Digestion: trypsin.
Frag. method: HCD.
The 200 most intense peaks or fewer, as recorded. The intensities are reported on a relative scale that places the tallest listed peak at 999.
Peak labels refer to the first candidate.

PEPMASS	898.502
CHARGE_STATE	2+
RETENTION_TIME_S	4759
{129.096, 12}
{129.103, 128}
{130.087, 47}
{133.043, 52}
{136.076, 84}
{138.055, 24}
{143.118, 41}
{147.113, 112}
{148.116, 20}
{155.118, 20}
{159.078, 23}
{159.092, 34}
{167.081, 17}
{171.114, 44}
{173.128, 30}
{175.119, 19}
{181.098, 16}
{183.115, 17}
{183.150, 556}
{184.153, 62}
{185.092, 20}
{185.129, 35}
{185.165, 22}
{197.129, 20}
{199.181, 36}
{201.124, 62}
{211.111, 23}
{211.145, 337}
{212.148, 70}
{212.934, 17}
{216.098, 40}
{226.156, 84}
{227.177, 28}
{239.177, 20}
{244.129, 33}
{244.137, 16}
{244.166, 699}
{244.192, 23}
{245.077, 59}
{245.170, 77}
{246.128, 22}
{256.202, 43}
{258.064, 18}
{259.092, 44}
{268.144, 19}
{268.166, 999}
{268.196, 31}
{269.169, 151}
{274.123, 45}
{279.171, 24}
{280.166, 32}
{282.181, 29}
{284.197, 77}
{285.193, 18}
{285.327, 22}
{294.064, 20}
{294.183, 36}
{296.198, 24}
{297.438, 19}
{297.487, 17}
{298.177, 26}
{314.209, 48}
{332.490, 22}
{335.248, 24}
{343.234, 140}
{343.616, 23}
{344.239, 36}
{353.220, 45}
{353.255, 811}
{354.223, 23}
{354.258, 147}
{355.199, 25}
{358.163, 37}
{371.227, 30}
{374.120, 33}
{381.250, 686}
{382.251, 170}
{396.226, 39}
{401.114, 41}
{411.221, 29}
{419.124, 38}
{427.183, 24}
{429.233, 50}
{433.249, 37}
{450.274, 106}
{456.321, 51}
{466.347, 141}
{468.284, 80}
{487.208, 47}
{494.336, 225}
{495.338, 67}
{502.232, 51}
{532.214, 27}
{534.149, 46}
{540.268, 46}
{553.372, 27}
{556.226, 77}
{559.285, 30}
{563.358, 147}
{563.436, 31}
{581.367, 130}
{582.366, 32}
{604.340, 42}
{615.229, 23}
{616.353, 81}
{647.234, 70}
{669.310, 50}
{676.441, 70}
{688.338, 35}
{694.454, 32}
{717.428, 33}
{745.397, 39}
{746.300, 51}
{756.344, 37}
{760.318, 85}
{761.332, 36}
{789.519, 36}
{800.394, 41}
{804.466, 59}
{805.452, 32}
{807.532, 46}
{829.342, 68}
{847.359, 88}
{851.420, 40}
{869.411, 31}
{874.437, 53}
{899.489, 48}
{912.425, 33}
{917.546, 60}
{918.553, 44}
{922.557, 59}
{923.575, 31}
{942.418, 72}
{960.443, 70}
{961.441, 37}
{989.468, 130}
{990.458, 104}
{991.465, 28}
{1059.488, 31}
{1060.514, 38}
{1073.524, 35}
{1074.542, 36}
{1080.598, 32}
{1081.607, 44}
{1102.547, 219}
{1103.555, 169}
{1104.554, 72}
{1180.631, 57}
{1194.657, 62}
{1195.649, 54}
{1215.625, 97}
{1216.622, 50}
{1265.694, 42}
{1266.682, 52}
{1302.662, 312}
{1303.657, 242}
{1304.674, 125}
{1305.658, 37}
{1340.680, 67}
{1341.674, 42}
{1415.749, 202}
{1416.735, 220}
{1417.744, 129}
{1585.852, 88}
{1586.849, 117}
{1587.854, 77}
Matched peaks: 147.113 is y1+, 244.166 is y2+, 343.234 is y3+, 456.321 is y4+, 616.353 is y5+, 745.397 is y6+, 874.437 is y7+, 989.468 is y8+, 1102.547 is y9+, 1215.625 is y10+, 1302.662 is y11+, 1415.749 is y12+, 1585.852 is y14+, 211.145 is b2+, 268.166 is b3+, 381.250 is b4+, 494.336 is b5+, 581.367 is b6+, 694.454 is b7+, 807.532 is b8+, 922.557 is b9+, 1340.680 is b12+, 129.103 is y1-H2O+, 130.087 is y1-NH3+, 226.156 is y2-H2O+, 563.358 is b6-H2O+, 676.441 is b7-H2O+, 789.519 is b8-H2O+, 183.150 is a2+, 353.255 is a4+, 553.372 is a6+, 143.118 is LG-CO internal, 171.114 is LG internal, 173.128 is IS-CO internal, 183.115 is IS-H2O internal, 197.129 is VP internal, 199.181 is II-CO internal, 201.124 is IS internal, 227.177 is II internal, 245.077 is DE internal, 246.128 is C(cam)I-CO internal, 259.092 is EE internal, 274.123 is C(cam)I internal, 284.197 is LGI internal, 296.198 is IIS-H2O internal, 314.209 is IIS internal, 358.163 is LDE internal, 371.227 is GIIS internal, 374.120 is DEE internal, 401.114 is EEC(cam)-H2O internal, 419.124 is EEC(cam) internal, 429.233 is SILD internal, 487.208 is LDEE internal, 502.232 is EC(cam)IV internal, 534.149 is DEEC(cam) internal, 133.043 is imm C(cam), 148.116 is y1+ isotope, 184.153 is a2+ isotope, 212.148 is b2+ isotope, 245.170 is y2+ isotope, 269.169 is b3+ isotope, 344.239 is y3+ isotope, 354.258 is a4+ isotope, 382.251 is b4+ isotope, 495.338 is b5+ isotope, 582.366 is b6+ isotope, 1103.555 is y9+ isotope, 1104.554 is y9+ 2nd isotope, 1216.622 is y10+ isotope, 1303.657 is y11+ isotope, 1341.674 is b12+ isotope, 1586.849 is y14+ isotope, 1587.854 is y14+ 2nd isotope
Sequences that fit: {"PLGIISILDEEC(cam)IVPK": "very strong, 99%"}
Mods: carbamidomethylation on C12
Calculated monoisotopic mass: 1794.9801 Da
Intensity explained: 70%
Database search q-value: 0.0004